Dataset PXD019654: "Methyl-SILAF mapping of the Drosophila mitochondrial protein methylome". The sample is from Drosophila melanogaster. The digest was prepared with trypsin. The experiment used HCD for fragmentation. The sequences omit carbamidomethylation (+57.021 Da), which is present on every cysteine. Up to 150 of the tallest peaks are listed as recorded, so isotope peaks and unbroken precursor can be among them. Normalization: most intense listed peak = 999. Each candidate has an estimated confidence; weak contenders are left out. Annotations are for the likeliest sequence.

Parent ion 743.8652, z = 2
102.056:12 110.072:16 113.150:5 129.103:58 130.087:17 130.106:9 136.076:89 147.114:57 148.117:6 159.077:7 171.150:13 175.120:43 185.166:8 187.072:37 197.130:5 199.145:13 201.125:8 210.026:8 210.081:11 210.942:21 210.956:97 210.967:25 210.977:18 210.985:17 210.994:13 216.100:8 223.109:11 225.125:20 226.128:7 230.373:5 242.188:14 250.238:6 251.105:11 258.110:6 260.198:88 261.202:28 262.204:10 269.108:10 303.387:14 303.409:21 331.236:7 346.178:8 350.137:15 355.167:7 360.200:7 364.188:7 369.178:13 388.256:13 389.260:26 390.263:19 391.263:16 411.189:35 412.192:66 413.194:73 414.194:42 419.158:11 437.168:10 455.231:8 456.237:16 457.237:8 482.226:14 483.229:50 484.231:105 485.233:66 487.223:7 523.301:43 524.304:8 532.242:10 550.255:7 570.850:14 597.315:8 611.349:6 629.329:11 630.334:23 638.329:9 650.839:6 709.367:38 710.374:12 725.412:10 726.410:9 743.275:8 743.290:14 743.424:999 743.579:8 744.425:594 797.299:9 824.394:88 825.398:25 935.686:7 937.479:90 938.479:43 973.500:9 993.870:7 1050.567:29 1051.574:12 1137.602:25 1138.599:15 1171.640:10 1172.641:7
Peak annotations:
y1 175.120
y4 523.301
y5 638.329
y6 709.367
y7 824.394
y8 937.479
y9 1050.567
y10 1137.602
y11²⁺ 650.839
b2 187.072
b3 350.137
b4 437.168
b5 550.255
y6-H2O²⁺ 346.178
b4-H2O 419.158
b5-H2O 532.242
a2 159.077
internal YSL 364.188
immonium E 102.056
immonium Y 136.076
y4 13C 524.304
y6 13C 710.374
y7 13C 825.398
y8 13C 938.479
y9 13C 1051.574
y10 13C 1138.599
Call: GEYSLIDADGYKR - 99%
Modifications: none
Calculated mass: 1485.7100 Da
Mass error: +3.9 ppm
Share of listed intensity explained: 19%
Bonds covered: 9 of 12
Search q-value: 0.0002
Precursor neutral mass: 1485.716 Da
Residues the ladder does not order: G1-E2, G10-K12